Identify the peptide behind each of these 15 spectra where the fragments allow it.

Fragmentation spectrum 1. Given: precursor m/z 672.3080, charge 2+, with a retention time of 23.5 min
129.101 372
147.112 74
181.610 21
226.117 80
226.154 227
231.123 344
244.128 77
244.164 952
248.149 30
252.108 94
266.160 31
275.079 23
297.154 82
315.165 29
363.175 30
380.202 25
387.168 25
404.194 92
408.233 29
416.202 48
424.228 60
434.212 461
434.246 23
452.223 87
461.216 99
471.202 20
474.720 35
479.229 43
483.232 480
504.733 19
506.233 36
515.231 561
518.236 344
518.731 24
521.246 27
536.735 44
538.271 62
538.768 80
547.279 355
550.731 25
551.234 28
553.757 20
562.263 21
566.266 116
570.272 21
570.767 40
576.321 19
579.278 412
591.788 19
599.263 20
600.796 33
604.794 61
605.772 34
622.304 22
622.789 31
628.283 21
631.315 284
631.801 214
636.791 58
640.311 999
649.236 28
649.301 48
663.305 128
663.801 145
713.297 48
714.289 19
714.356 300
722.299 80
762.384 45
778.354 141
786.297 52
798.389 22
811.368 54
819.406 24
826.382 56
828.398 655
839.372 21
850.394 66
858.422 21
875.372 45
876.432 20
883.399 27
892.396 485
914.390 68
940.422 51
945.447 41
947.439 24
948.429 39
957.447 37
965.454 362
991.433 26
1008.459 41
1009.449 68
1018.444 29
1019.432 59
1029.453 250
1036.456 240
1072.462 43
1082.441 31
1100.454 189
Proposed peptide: ADKHNM(+15.99)LGGC(+57.02)PK
Match confidence: 0.99
Other contenders: none in contention
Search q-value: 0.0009 | Termini: one end was not made by the enzyme
Peak assignments: y1 = 147.11, y2 = 244.16, y3 = 404.19, y4 = 461.22, y5 = 518.24, y6 = 631.32, y7 = 778.35, y8 = 892.40, y9 = 1029.45, y9++ = 515.23, y10++ = 579.28, y11++ = 636.79, b3 = 315.17, b4 = 452.22, b5 = 566.27, b6 = 713.30, b7 = 826.38, b8 = 883.40, b9 = 940.42, b10 = 1100.45, b10++ = 550.73, b11++ = 599.26, y1-H2O = 129.10, y2-H2O = 226.15, y3-NH3 = 387.17, y7-CH4SO = 714.36, y8-CH4SO = 828.40, y8-NH3 = 875.37, y9-CH4SO = 965.45, y9-CH4SO++ = 483.23, y10-CH4SO++ = 547.28, y10-NH3++ = 570.77, y11-CH4SO++ = 604.79, y11-NH3++ = 628.28, b3-H2O = 297.15, b4-H2O = 434.21, b6-CH4SO = 649.30, b7-CH4SO = 762.38, b8-CH4SO = 819.41, b9-CH4SO = 876.43, b10-CH4SO = 1036.46, b10-H2O = 1082.44, a4 = 424.23, a5 = 538.27, a7 = 798.39, a10 = 1072.46, precursor-CH4SO++ = 640.31, precursor-H2O++ = 663.31, precursor-NH3++ = 663.80, internal-DK = 244.13, internal-HN = 252.11, internal-KH = 266.16, internal-GGC(+57.02) = 275.08, internal-KHN = 380.20, b10++ 13C = 551.23

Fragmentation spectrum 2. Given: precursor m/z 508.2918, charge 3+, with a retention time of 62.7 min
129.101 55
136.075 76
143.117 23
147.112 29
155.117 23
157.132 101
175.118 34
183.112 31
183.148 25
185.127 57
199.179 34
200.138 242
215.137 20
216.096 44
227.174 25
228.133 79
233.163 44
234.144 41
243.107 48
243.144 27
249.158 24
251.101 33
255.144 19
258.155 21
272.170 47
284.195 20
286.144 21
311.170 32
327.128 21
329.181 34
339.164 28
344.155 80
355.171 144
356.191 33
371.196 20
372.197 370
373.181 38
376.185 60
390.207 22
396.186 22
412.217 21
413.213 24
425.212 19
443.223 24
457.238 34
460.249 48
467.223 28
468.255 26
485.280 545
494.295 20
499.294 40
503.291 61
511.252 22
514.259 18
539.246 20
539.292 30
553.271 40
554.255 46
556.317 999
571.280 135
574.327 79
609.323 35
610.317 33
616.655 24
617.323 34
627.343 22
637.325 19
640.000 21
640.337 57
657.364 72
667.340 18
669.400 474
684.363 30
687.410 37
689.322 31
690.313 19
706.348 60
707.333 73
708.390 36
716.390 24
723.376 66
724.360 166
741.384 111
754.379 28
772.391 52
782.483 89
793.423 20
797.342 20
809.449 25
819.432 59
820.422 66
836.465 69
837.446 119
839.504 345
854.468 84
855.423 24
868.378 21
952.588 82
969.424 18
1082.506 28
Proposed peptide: unidentified

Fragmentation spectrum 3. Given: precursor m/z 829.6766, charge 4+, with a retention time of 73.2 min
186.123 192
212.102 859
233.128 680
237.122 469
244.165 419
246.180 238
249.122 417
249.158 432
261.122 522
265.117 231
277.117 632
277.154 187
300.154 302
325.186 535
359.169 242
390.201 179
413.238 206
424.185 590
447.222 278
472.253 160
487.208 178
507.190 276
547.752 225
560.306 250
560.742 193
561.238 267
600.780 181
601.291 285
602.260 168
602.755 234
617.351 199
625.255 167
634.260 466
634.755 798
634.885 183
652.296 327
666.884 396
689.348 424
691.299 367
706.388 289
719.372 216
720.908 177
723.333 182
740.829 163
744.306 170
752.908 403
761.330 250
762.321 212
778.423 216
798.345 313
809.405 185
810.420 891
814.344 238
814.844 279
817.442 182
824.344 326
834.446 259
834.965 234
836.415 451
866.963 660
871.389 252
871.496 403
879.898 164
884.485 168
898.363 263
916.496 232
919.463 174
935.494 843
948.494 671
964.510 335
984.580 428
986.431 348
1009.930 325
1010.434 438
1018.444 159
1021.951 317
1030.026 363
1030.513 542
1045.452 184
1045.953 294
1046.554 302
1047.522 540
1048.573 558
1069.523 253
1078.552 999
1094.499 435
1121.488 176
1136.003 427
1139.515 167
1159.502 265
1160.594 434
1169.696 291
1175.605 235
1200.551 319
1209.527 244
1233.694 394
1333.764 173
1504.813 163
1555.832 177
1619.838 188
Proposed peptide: FELGLEFPNLPYYIDGDVK(+57.02)LTQSM(+15.99)AIIR
Match confidence: 0.90
Other contenders: none in contention
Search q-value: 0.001
Peak assignments: y6 = 706.39, y7 = 834.45, y8 = 935.49, y9 = 1048.57, y10 = 1233.69, y10++ = 617.35, y11++ = 666.88, y13 = 1504.81, y13++ = 752.91, y14 = 1619.84, y14++ = 810.42, y15++ = 866.96, y16++ = 948.49, y17++ = 1030.03, y18++ = 1078.55, y18+++ = 719.37, y23+++ = 919.46, b2 = 277.12, b3 = 390.20, b4 = 447.22, b5 = 560.31, b6 = 689.35, b7 = 836.42, b10 = 1160.59, y8-CH4SO = 871.50, y9-CH4SO = 984.58, y10-CH4SO = 1169.70, y11-CH4SO++ = 634.89, y13-CH4SO++ = 720.91, y14-CH4SO = 1555.83, y14-CH4SO++ = 778.42, y15-CH4SO++ = 834.97, y16-CH4SO++ = 916.50, y18-CH4SO++ = 1046.55, a2 = 249.12, internal-ELG = 300.15, internal-PNL = 325.19, internal-FPN = 359.17, internal-ELGL = 413.24, internal-PYY = 424.19, internal-FPNL = 472.25, internal-PYYID = 652.30

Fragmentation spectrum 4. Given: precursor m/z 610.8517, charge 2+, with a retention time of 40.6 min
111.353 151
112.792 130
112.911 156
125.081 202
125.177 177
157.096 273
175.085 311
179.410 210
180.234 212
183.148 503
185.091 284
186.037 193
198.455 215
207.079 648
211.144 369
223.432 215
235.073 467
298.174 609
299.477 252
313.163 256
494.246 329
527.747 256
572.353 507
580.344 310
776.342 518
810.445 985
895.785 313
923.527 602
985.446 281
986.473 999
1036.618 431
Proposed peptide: no peptide assigned

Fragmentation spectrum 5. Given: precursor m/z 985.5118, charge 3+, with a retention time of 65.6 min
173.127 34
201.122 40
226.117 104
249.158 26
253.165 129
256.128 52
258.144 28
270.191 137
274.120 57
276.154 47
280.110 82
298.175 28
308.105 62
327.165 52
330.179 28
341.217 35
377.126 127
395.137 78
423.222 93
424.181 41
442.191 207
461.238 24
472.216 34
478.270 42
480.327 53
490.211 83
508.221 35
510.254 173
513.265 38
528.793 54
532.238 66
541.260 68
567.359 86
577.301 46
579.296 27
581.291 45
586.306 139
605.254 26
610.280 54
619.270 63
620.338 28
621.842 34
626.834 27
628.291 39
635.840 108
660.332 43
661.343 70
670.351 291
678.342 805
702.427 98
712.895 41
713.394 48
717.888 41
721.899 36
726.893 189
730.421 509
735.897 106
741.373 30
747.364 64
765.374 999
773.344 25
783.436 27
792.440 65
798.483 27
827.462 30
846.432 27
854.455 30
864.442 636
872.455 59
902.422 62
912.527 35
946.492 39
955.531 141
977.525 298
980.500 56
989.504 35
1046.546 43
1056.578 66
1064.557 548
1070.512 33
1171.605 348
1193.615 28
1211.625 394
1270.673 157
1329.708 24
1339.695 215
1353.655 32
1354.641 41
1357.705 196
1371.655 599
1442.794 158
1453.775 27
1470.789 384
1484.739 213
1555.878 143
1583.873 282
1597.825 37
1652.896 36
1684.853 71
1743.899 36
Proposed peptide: no confident match

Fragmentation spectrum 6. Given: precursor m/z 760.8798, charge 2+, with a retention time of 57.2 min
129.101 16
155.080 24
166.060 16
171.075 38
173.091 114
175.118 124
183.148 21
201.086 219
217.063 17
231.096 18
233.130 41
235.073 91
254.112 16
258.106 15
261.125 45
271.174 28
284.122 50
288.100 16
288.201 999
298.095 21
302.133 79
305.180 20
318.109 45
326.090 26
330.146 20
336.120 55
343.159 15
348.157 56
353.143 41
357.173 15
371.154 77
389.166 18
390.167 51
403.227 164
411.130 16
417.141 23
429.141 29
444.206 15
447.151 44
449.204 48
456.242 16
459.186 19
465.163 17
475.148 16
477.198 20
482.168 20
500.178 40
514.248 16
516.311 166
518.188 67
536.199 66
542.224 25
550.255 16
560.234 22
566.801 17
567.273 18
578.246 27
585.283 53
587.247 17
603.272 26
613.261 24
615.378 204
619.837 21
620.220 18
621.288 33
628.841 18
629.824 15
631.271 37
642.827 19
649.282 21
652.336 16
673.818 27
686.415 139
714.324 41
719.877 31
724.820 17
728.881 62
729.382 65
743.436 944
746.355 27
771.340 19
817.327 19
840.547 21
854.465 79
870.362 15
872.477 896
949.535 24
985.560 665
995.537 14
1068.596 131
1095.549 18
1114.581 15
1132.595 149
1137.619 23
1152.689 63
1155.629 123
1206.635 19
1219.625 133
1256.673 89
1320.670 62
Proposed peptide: AETSM(+15.99)LEGAVLDIR
Match confidence: 0.75
Other contenders: none in contention
Peak assignments: y1 = 175.12, y2 = 288.20, y3 = 403.23, y4 = 516.31, y5 = 615.38, y6 = 686.42, y7 = 743.44, y8 = 872.48, y9 = 985.56, y10 = 1132.60, y10++ = 566.80, y11 = 1219.63, y12 = 1320.67, b2 = 201.09, b3 = 302.13, b4 = 389.17, b5 = 536.20, b6 = 649.28, y2-NH3 = 271.17, y8-H2O = 854.47, y10-CH4SO = 1068.60, y10-H2O = 1114.58, y11-CH4SO = 1155.63, y12-CH4SO = 1256.67, b3-H2O = 284.12, b4-H2O = 371.15, b5-H2O = 518.19, b6-CH4SO = 585.28, b6-H2O = 631.27, b7-CH4SO = 714.32, b8-H2O = 817.33, a2 = 173.09, a6 = 621.29, precursor-CH4SO++ = 728.88, internal-SM(+15.99)-H2O = 217.06, internal-ET = 231.10, internal-M(+15.99)L-CO = 233.13, internal-SM(+15.99) = 235.07, internal-EGA = 258.11, internal-M(+15.99)L = 261.13, internal-TSM(+15.99)-H2O = 318.11, internal-SM(+15.99)L-H2O = 330.15, internal-TSM(+15.99) = 336.12, internal-SM(+15.99)L = 348.16, internal-EGAV = 357.17, internal-M(+15.99)LE = 390.17, internal-TSM(+15.99)L = 449.20, internal-ETSM(+15.99) = 465.16, internal-SM(+15.99)LE = 477.20, precursor-CH4SO++ 13C = 729.38

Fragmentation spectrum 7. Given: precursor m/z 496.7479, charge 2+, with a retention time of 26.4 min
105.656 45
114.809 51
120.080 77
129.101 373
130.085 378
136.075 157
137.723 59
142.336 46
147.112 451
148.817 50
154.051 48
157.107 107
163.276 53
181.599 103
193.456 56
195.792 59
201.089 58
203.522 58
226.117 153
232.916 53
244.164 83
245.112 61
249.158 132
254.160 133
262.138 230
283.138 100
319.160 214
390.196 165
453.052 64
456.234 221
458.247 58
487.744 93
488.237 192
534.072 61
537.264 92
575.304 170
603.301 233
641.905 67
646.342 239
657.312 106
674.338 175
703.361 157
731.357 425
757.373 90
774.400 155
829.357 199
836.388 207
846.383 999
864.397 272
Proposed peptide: RPW(+15.99)FAGDK
Match confidence: 0.70
Other contenders: none in contention
Peak assignments: y1 = 147.11, y2 = 262.14, y3 = 319.16, y4 = 390.20, y5 = 537.26, y7 = 836.39, b2 = 254.16, b3 = 456.23, b4 = 603.30, b5 = 674.34, b6 = 731.36, b7 = 846.38, y1-H2O = 129.10, y1-NH3 = 130.09, y2-NH3 = 245.11, b5-NH3 = 657.31, b7-NH3 = 829.36, a4 = 575.30, a5 = 646.34, a6 = 703.36, precursor-H2O++ = 487.74, precursor-NH3++ = 488.24, immonium F = 120.08

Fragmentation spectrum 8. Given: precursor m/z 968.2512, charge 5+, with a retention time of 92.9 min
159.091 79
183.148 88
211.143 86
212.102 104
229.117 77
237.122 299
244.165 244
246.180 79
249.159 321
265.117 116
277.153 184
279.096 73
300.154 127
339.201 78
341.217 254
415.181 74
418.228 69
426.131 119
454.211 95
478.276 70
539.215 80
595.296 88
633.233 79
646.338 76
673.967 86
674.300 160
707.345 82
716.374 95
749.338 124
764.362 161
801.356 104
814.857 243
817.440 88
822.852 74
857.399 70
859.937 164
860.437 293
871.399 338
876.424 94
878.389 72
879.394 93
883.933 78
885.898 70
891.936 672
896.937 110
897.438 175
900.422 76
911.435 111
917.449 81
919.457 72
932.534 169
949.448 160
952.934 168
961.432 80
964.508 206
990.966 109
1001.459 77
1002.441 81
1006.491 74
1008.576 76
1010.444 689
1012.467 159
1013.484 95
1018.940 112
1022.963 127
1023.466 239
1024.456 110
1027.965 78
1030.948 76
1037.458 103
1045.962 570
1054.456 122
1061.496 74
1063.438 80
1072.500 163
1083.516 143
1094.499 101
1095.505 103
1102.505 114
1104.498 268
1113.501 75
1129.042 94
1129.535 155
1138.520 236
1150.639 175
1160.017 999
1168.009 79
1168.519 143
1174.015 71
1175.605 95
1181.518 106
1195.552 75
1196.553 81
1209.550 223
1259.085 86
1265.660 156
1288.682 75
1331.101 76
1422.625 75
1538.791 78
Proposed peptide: TYLNGDHVTHPDFMLYDALDVVLYM(+15.99)DPMC(+57.02)LDAFPK(+57.02)LVC(+57.02)FK
Match confidence: 0.60
Other contenders: TYLNGDHVTHPDFMLYDALDVVLYM(+15.99)DPM(+57.02)C(+57.02)LDAFPKLVC(+57.02)FK (confidence 0.10)
Too few site-determining ions to place the modification firmly.
Peak assignments for the first candidate: y3 = 454.21, y14++ = 891.94, y15++ = 949.45, y16++ = 1022.96, y17++ = 1104.50, b2 = 265.12, b7 = 801.36, b8 = 900.42, b9 = 1001.46, b10 = 1138.52, b13++ = 749.34, b14++ = 814.86, b15++ = 871.40, b16++ = 952.93, b17++ = 1010.44, b17+++ = 673.97, b18++ = 1045.96, b19++ = 1102.51, b20++ = 1160.02, b21++ = 1209.55, b22++ = 1259.09, y2-NH3 = 277.15, y16-CH4SO++ = 990.97, y17-CH4SO++ = 1072.50, b18-NH3++ = 1037.46, a2 = 237.12, internal-LD = 229.12, internal-YD = 279.10, internal-DAL = 300.15, internal-DALD = 415.18, internal-YM(+15.99)D = 426.13, internal-LYM(+15.99)D = 539.22, b17+++ 13C = 674.30, y16++ 13C = 1023.47

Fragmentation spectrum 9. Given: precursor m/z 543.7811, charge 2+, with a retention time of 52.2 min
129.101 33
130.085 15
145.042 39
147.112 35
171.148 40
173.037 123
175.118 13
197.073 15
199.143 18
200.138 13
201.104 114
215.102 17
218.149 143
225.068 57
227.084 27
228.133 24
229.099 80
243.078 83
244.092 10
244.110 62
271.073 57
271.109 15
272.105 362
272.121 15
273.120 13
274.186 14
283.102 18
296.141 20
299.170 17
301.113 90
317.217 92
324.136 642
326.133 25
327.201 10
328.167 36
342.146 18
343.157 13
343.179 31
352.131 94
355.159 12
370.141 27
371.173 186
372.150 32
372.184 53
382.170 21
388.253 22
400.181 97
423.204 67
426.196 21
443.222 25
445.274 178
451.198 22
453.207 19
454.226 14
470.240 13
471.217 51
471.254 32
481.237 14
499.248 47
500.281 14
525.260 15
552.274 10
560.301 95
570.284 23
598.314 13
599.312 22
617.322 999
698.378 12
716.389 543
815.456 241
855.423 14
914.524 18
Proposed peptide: (+26.02)-NMVVNEVQK
Match confidence: 0.85
Other contenders: none in contention
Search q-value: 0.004
Peak assignments: y1 = 147.11, y5 = 617.32, y6 = 716.39, y7 = 815.46, b2 = 272.11, b3 = 371.17, b4 = 470.24, y1-H2O = 129.10, y1-NH3 = 130.09, y5-H2O = 599.31, y6-H2O = 698.38, a2 = 244.11, a3 = 343.18, internal-VV-CO = 171.15, internal-VV = 199.14, internal-VQ-CO = 200.14, internal-VQ = 228.13, internal-NE = 244.09, internal-VNE = 343.16, internal-NEVQ = 471.22

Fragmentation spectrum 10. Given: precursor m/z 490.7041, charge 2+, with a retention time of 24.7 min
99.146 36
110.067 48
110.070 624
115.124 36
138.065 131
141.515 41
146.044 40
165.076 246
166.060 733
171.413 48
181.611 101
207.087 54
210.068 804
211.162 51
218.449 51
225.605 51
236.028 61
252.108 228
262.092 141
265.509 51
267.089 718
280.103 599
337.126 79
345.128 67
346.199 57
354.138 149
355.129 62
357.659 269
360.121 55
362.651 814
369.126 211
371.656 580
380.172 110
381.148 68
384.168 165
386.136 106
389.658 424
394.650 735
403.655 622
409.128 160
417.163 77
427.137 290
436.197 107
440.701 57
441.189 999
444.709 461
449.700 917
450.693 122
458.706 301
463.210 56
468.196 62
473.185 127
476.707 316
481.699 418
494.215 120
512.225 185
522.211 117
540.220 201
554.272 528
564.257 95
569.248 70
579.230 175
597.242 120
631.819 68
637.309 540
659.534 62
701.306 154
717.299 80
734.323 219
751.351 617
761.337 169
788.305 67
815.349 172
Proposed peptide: no reliable match

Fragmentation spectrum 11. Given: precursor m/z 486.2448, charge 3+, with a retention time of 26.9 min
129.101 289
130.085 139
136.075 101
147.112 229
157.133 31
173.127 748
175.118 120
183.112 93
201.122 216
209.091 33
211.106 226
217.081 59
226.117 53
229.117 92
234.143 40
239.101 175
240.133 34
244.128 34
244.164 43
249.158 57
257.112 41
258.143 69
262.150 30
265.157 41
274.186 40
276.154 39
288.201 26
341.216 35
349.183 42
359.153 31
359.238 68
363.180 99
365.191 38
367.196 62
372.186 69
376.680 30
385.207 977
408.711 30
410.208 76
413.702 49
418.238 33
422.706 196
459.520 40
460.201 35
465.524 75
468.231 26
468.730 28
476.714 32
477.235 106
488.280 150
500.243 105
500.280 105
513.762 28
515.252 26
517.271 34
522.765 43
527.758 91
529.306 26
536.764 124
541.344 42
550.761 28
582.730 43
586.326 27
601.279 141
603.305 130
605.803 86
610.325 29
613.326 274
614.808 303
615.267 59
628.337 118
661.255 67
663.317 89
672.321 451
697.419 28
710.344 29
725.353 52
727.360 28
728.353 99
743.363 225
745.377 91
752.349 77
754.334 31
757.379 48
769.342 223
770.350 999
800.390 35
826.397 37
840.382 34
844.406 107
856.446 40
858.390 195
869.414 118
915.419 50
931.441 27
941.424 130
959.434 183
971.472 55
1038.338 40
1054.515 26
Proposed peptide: KEVQQET(-18.01)QEVEK
Match confidence: 0.15
Other contenders: KEVQQETQE(-18.01)VEK (confidence 0.15); KEVQQE(-18.01)TQEVEK (confidence 0.05)
Too few site-determining ions to place the modification firmly.
Peak assignments for the first candidate: y1 = 147.11, y2 = 276.15, y7 = 844.41, y7++ = 422.71, y9++ = 550.76, b2 = 258.14, b5 = 613.33, b8++ = 477.24, y1-H2O = 129.10, y1-NH3 = 130.09, y7-H2O = 826.40, y7-H2O++ = 413.70, b2-H2O = 240.13, b8-H2O++ = 468.23, b8-H2O++ 13C = 468.73

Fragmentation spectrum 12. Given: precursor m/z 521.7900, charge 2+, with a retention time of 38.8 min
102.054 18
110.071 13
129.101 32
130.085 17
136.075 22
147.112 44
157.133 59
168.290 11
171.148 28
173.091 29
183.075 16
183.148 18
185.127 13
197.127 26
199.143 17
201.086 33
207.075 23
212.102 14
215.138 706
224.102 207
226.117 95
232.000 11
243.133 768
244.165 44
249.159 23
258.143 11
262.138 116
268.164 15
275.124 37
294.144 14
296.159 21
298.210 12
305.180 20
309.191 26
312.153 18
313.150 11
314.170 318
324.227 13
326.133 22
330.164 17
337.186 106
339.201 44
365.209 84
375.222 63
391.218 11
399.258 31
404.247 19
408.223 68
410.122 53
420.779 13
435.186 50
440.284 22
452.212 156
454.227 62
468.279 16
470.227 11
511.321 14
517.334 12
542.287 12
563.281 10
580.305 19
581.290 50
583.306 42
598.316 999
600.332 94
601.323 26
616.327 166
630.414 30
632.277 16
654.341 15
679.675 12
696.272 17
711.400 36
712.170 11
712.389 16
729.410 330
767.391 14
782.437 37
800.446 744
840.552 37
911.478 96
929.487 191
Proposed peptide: IEAIP(+15.99)QIDK
Match confidence: 0.70
Other contenders: none in contention
Peak assignments: y1 = 147.11, y2 = 262.14, y3 = 375.22, y5 = 616.33, y6 = 729.41, y6++ = 365.21, y7 = 800.45, y8 = 929.49, b2 = 243.13, b3 = 314.17, y1-H2O = 129.10, y1-NH3 = 130.09, y5-H2O = 598.32, y6-H2O = 711.40, y6-NH3 = 712.39, y7-H2O = 782.44, y8-H2O = 911.48, b3-H2O = 296.16, a2 = 215.14, internal-AI-CO = 157.13, internal-EA-CO = 173.09, internal-EA-H2O = 183.08, internal-AI = 185.13, internal-EA = 201.09, internal-IP(+15.99)QI = 468.28, immonium E = 102.05

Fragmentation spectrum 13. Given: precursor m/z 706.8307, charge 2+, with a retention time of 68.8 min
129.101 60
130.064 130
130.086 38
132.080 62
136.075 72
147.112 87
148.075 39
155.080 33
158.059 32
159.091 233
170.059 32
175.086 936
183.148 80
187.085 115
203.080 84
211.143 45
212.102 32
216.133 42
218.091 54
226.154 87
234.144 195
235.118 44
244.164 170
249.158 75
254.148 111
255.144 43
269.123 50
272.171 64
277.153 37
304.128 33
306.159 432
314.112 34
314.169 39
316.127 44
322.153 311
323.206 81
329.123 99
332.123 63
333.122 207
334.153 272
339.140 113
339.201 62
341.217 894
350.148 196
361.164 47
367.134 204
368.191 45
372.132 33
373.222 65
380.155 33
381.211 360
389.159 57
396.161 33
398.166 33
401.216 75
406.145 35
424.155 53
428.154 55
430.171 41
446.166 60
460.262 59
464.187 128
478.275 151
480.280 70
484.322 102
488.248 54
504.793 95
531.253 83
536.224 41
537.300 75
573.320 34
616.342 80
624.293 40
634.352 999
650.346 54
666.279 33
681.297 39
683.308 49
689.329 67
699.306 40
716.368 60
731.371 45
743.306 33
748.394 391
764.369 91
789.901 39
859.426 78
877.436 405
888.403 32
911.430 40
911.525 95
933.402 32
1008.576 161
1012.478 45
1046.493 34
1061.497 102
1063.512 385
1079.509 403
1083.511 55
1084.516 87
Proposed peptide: FW(+15.99)WENPGVFSK
Match confidence: 0.45
Other contenders: FWW(+15.99)ENPGVFSK (confidence 0.30)
Too few site-determining ions to place the modification firmly.
Peak assignments for the first candidate: y1 = 147.11, y2 = 234.14, y3 = 381.21, y4 = 480.28, y5 = 537.30, y6 = 634.35, y7 = 748.39, y8 = 877.44, y9 = 1063.51, b2 = 350.15, b3 = 536.22, y1-H2O = 129.10, y1-NH3 = 130.09, y2-H2O = 216.13, y6-H2O = 616.34, y7-NH3 = 731.37, y8-H2O = 859.43, y9-NH3 = 1046.49, y10-H2O++ = 624.29, a2 = 322.15, internal-PGV = 254.15, internal-NPG = 269.12, internal-NPGV = 368.19, internal-ENPG = 398.17, internal-PGVF = 401.22, internal-WEN = 430.17, internal-PGVFS = 488.25, immonium W = 159.09

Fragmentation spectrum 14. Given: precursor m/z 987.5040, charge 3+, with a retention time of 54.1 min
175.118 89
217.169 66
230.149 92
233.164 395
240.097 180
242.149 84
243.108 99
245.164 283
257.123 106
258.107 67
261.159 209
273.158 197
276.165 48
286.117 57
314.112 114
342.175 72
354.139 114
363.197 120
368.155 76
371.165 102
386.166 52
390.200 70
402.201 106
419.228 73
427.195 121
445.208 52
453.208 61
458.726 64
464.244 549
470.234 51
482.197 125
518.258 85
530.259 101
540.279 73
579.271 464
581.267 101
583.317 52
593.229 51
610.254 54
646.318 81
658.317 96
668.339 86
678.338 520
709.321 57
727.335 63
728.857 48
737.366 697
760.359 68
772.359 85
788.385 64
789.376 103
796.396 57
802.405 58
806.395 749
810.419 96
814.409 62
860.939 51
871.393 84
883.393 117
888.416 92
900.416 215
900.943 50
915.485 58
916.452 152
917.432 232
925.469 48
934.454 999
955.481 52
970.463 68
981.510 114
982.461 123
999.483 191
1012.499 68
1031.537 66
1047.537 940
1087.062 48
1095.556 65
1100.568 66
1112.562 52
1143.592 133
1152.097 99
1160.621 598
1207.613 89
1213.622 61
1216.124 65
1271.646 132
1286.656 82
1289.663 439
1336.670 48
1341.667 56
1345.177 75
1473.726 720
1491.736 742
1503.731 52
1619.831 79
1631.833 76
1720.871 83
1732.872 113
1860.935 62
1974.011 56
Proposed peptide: FLEQQNQVLQTK(+27.99)WELLQQVDTSTR
Match confidence: 0.80
Other contenders: none in contention
Peak assignments: y1 = 175.12, y2 = 276.17, y3 = 363.20, y4 = 464.24, y5 = 579.27, y6 = 678.34, y7 = 806.40, y8 = 934.45, y9 = 1047.54, y10 = 1160.62, y11 = 1289.66, y13 = 1631.83, y14 = 1732.87, y15 = 1860.94, y16 = 1974.01, b2 = 261.16, b3 = 390.20, b4 = 518.26, b5 = 646.32, b6 = 760.36, b7 = 888.42, b9 = 1100.57, b14++ = 900.94, y7-H2O = 788.39, y7-NH3 = 789.38, y8-H2O = 916.45, y8-NH3 = 917.43, y8-H2O++ = 458.73, y10-NH3 = 1143.59, y11-H2O = 1271.65, y20-NH3++ = 1213.62, y22-H2O++ = 1341.67, b7-NH3 = 871.39, b8-NH3 = 970.46, a2 = 233.16, internal-EQ-H2O = 240.10, internal-LQ = 242.15, internal-QN = 243.11, internal-QQ = 257.12, internal-EQ = 258.11, internal-NQV = 342.18, internal-EQQ-H2O = 368.16, internal-QQN = 371.17, internal-EQQ = 386.17, internal-QNQV = 470.23

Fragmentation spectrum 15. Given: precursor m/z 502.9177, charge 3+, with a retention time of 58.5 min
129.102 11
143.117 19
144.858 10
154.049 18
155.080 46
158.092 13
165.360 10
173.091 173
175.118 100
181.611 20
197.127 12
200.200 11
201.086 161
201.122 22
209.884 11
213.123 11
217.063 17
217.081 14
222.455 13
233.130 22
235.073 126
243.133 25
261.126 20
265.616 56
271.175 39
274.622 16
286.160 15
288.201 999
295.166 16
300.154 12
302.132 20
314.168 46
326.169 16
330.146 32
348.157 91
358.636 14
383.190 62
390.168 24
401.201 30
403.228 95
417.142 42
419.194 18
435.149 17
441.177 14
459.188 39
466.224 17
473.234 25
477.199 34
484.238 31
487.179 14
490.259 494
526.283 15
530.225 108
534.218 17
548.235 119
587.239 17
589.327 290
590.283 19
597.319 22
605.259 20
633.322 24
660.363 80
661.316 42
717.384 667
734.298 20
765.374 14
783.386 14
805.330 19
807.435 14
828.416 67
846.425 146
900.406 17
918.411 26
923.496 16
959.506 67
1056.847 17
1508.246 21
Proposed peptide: AEISM(+15.99)LEGAVSDIR
Match confidence: 0.75
Other contenders: none in contention
Peak assignments: y1 = 175.12, y2 = 288.20, y3 = 403.23, y4 = 490.26, y5 = 589.33, y5++ = 295.17, y6 = 660.36, y7 = 717.38, y8 = 846.43, y9 = 959.51, b2 = 201.09, b3 = 314.17, b4 = 401.20, b5 = 548.24, b6 = 661.32, b9 = 918.41, y1-NH3 = 158.09, y2-NH3 = 271.18, y4-NH3 = 473.23, y5-H2O++ = 286.16, y8-H2O = 828.42, b4-H2O = 383.19, b5-CH4SO = 484.24, b5-H2O = 530.23, b6-CH4SO = 597.32, b8-CH4SO = 783.39, b9-H2O = 900.41, a2 = 173.09, a6 = 633.32, internal-IS = 201.12, internal-SM(+15.99)-H2O = 217.06, internal-M(+15.99)L-CO = 233.13, internal-SM(+15.99) = 235.07, internal-EI = 243.13, internal-M(+15.99)L = 261.13, internal-LEG = 300.15, internal-VSD = 302.13, internal-ISM(+15.99)-H2O = 330.15, internal-ISM(+15.99) = 348.16, internal-M(+15.99)LE = 390.17, internal-EISM(+15.99) = 477.20

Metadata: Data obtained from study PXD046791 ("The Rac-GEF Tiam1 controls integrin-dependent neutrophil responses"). organism=Mus musculus. The study asks how the Rac-GEF Tiam1 controls neutrophil adhesion, migration and effector responses. Proteins binding nucleotide-free GST-Rac1-G15A were pulled down from fMLP-stimulated wild type and Tiam1 knockout mouse neutrophils and identified by mass spectrometry. Experimental condition: material: neutrophils; treatment: fMLP; bait GST-Rac1-G15A; extract: GST-Rac1-G15A pull-down, high-pH reversed-phase fractions. Proteolysis: trypsin. Data were collected with HCD fragmentation on Orbitrap Fusion Lumos.